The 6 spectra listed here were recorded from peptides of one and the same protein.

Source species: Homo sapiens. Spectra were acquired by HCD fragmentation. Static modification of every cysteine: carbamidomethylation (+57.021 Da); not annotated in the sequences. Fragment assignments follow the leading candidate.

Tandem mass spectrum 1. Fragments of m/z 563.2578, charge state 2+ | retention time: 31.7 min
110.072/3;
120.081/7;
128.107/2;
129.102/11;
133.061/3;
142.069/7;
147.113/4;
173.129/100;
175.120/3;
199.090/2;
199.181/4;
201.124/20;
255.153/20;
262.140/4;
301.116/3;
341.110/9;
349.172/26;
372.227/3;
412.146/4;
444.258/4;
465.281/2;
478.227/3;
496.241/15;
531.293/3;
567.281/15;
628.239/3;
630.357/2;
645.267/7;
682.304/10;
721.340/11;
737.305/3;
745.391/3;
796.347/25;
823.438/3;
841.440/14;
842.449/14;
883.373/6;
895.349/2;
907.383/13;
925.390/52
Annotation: {"120.081": "F immonium", "129.102": "y1-H2O", "147.113": "y1", "173.129": "a2", "201.124": "b2", "262.140": "y2", "301.116": "int. NDA", "349.172": "y3", "478.227": "y4-H2O", "496.241": "y4", "567.281": "y5", "682.304": "y6", "796.347": "y7", "907.383": "y8-H2O", "925.390": "y8"}
Best hit: SLENDAFSDK
Confidence: very strong, 99%

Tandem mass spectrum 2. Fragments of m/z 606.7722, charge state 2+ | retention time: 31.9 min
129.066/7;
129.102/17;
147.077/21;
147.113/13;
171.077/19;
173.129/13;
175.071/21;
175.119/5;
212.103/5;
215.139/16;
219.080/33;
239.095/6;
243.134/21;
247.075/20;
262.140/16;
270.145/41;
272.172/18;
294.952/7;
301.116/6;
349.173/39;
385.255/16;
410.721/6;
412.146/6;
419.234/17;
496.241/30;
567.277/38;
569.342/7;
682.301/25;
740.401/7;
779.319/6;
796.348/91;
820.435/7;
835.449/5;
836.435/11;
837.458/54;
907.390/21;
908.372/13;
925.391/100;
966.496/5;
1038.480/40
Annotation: {"129.102": "y1-H2O", "147.077": "a2", "147.113": "y1", "175.071": "b2", "215.139": "int. LE-CO", "243.134": "int. LE", "262.140": "y2", "270.145": "b3-H2O", "301.116": "int. NDA", "349.173": "y3", "496.241": "y4", "567.277": "y5", "682.301": "y6", "779.319": "y7-NH3", "796.348": "y7", "908.372": "y8-NH3", "925.391": "y8", "1038.480": "y9"}
Best hit: SSLENDAFSDK
Confidence: very strong, 99%

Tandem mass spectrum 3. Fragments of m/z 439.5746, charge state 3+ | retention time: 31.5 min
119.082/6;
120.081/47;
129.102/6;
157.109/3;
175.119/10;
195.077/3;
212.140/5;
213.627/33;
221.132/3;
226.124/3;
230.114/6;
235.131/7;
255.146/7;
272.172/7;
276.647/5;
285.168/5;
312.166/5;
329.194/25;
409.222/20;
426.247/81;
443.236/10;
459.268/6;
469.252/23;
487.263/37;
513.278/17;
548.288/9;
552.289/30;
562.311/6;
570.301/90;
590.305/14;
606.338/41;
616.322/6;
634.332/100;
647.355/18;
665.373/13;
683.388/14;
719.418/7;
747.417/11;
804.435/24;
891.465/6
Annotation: {"120.081": "F immonium", "157.109": "y1-H2O", "175.119": "y1", "213.627": "y4++", "230.114": "int. QT", "235.131": "b4-H2O++", "255.146": "y2-NH3", "272.172": "y2", "276.647": "y6-H2O++", "285.168": "b2", "312.166": "y3-NH3", "329.194": "y3", "409.222": "y4-NH3", "426.247": "y4", "459.268": "a4", "469.252": "b4-H2O", "487.263": "b4", "513.278": "y5", "552.289": "y6-H2O", "570.301": "y6", "606.338": "a5", "616.322": "b5-H2O", "634.332": "b5", "665.373": "y7-H2O", "683.388": "y7", "719.418": "a6", "747.417": "b6", "804.435": "b7", "891.465": "b8"}
Best hit: RQTTFLGSPGPR
Confidence: very strong, 99%

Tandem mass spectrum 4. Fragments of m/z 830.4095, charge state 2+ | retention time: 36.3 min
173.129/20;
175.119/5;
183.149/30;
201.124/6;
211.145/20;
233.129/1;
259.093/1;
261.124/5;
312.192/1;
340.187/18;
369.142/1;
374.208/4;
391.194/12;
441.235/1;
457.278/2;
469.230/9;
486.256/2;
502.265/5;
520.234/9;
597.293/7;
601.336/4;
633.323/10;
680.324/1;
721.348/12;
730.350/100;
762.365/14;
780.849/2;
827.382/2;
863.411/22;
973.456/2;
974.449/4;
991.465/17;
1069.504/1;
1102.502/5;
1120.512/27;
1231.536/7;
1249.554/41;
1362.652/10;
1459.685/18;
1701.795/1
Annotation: {"173.129": "a2", "175.119": "y1", "183.149": "int. PL-CO", "201.124": "b2", "211.145": "int. PL", "259.093": "int. EE", "340.187": "int. PLE", "391.194": "y3", "469.230": "int. PLEE", "520.234": "y4", "597.293": "int. PLEEQ", "633.323": "y5", "721.348": "y12-H2O++", "730.350": "y12++", "762.365": "y6", "863.411": "y7", "973.456": "y8-H2O", "974.449": "y8-NH3", "991.465": "y8", "1102.502": "y9-H2O", "1120.512": "y9", "1231.536": "y10-H2O", "1249.554": "y10", "1362.652": "y11", "1459.685": "y12"}
Best hit: TVPLEEQTELESER
Confidence: very strong, 99%

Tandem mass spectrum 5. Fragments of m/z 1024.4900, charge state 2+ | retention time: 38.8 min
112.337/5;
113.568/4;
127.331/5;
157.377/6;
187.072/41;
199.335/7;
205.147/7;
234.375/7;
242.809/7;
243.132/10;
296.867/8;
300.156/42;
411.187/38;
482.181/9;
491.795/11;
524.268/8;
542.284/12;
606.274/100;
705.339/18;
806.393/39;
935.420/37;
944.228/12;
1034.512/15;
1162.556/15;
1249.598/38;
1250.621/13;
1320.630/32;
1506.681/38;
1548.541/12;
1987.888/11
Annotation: {"187.072": "int. GE", "243.132": "b2", "300.156": "b3", "411.187": "b4-H2O", "524.268": "b5-H2O", "542.284": "b5", "606.274": "y5", "705.339": "y6", "806.393": "y7", "935.420": "y8", "1034.512": "y9", "1162.556": "y10", "1249.598": "y11", "1320.630": "y12", "1506.681": "y14"}
Best hit: ELGELGEASQVETVSEENK
Confidence: very strong, 99%

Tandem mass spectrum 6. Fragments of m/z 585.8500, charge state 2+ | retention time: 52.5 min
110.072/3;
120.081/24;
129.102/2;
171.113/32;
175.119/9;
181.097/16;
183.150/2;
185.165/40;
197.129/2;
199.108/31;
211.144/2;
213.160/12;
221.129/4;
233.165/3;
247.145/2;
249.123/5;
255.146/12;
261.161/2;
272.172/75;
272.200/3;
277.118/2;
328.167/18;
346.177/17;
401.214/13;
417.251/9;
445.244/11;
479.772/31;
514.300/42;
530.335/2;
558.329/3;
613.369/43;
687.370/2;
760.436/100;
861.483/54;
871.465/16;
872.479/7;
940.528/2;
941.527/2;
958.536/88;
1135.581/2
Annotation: {"120.081": "F immonium", "171.113": "int. PT-CO", "175.119": "y1", "181.097": "int. PT-H2O", "183.150": "int. LP-CO", "185.165": "a2", "199.108": "int. PT", "211.144": "int. LP", "213.160": "b2", "221.129": "int. TF-CO", "247.145": "int. FV", "249.123": "int. TF", "255.146": "y2-NH3", "272.172": "y2", "328.167": "int. PTF-H2O", "346.177": "int. PTF", "401.214": "y3", "445.244": "int. PTFV", "479.772": "y8++", "514.300": "y4", "530.335": "a5", "558.329": "b5", "613.369": "y5", "687.370": "int. PTFVLE", "760.436": "y6", "861.483": "y7", "940.528": "y8-H2O", "941.527": "y8-H2O isotope", "958.536": "y8"}
Best hit: VLPTFVLEPR
Confidence: very strong, 99%

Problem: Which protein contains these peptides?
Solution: Oxysterol-binding protein-related protein 5 (OSBPL5, Q9H0X9).

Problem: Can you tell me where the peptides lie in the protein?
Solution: SSLENDAFSDK (293-303), SLENDAFSDK (294-303), ELGELGEASQVETVSEENK (350-368), VLPTFVLEPR (388-397), TVPLEEQTELESER (636-649), RQTTFLGSPGPR (740-751).

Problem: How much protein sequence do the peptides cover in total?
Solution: Coverage = 66/879 residues = 8%.